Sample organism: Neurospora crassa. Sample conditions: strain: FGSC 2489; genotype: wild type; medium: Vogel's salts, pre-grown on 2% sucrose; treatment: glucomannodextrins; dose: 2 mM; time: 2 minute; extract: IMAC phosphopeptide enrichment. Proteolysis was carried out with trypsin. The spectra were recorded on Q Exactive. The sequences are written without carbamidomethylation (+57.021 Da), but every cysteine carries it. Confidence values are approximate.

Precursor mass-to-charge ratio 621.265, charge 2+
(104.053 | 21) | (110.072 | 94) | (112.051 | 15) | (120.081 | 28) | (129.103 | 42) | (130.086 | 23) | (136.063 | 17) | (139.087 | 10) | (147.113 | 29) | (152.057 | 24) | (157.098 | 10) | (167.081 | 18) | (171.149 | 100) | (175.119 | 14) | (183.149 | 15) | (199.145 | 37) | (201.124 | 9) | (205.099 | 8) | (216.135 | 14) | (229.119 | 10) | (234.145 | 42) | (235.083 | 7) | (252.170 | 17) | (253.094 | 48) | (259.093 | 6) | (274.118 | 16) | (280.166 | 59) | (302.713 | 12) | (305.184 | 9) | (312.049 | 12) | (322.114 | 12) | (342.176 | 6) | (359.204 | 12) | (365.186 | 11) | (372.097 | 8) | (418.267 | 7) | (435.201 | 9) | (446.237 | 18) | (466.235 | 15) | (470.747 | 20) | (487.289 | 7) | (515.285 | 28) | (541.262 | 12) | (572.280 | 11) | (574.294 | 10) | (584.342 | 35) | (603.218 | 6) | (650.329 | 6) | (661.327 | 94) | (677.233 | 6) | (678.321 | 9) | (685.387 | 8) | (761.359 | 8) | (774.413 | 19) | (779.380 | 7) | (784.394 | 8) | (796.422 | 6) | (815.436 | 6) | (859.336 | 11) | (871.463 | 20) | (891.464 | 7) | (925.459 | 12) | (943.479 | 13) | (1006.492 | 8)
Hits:
#1 HDS[+79.9663]LSGVTMSK, medium, 75%
#2 HDSLS[+79.9663]GVTMSK, very low, 25%
The peaks do not settle the modification site.
Protein's organism: Neurospora crassa
Observed mass: 1240.515 Da
Assignments (top candidate):
(104.053 | 21) M immonium | (110.072 | 94) H immonium | (112.051 | 15) ? | (120.081 | 28) ? | (129.103 | 42) y1-H2O | (130.086 | 23) y1-NH3 | (136.063 | 17) ? | (139.087 | 10) ? | (147.113 | 29) y1 | (152.057 | 24) ? | (157.098 | 10) ? | (167.081 | 18) ? | (171.149 | 100) ? | (175.119 | 14) ? | (183.149 | 15) ? | (199.145 | 37) ? | (201.124 | 9) ? | (205.099 | 8) ? | (216.135 | 14) y2-H2O | (229.119 | 10) ? | (234.145 | 42) y2 | (235.083 | 7) b2-H2O | (252.170 | 17) ? | (253.094 | 48) b2 | (259.093 | 6) ? | (274.118 | 16) ? | (280.166 | 59) ? | (302.713 | 12) ? | (305.184 | 9) ? | (312.049 | 12) ? | (322.114 | 12) b3-H3PO4 | (342.176 | 6) ? | (359.204 | 12) ? | (365.186 | 11) y3 | (372.097 | 8) ? | (418.267 | 7) ? | (435.201 | 9) b4-H3PO4 | (446.237 | 18) y9-H3PO4++ | (466.235 | 15) y4 | (470.747 | 20) ? | (487.289 | 7) ? | (515.285 | 28) ? | (541.262 | 12) ? | (572.280 | 11) precursor-H3PO4++ | (574.294 | 10) ? | (584.342 | 35) ? | (603.218 | 6) ? | (650.329 | 6) ? | (661.327 | 94) ? | (677.233 | 6) b6 | (678.321 | 9) b7-H3PO4 | (685.387 | 8) ? | (761.359 | 8) ? | (774.413 | 19) ? | (779.380 | 7) ? | (784.394 | 8) ? | (796.422 | 6) ? | (815.436 | 6) ? | (859.336 | 11) b8-H2O | (871.463 | 20) ? | (891.464 | 7) y9-H3PO4 | (925.459 | 12) ? | (943.479 | 13) ? | (1006.492 | 8) y10-H3PO4